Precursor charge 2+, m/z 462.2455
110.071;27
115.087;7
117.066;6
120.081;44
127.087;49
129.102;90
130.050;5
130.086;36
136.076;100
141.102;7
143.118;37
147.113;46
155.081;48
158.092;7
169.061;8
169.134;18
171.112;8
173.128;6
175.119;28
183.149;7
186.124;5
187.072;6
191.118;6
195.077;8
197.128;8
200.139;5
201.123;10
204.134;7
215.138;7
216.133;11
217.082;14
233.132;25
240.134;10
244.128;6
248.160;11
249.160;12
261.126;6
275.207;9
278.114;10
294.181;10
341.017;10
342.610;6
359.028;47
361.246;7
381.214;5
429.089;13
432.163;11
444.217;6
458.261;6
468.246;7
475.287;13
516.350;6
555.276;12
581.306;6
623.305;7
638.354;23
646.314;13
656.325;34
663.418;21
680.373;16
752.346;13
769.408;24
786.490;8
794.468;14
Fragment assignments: y1 147.113, y2 294.181, y3 381.214, y4 468.246, y5 555.276, y6 656.325, y7 769.408, b2 155.081, y1-H2O 129.102, y1-NH3 130.086, a2 127.087, imm. F 120.081
Shortlist:
* GPLTSSSFK	very strong, 99%
Elemental formula: C41H66N10O14
Calculated monoisotopic mass: 922.4760 Da
Mass error: +0.5 ppm
Backbone bonds with an ion: 7 of 8
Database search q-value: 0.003
Source protein: Ras GTPase-activating protein 4B (RASA4B, A0A3Q1MDD9)
Protein's organism: Bos taurus
Order not shown by the fragments: G1-P2

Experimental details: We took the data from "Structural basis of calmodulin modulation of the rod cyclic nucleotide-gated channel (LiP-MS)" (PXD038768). Sampled organism(s): Bos taurus. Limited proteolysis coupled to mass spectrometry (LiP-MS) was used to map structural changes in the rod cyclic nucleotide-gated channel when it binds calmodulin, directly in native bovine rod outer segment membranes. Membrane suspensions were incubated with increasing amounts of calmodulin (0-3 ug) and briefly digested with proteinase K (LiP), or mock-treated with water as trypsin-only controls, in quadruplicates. Recorded for this sample: material: rod outer segment membranes. Proteins were cut into peptides with trypsin. Which instrument and fragmentation? Orbitrap Exploris 480 and HCD.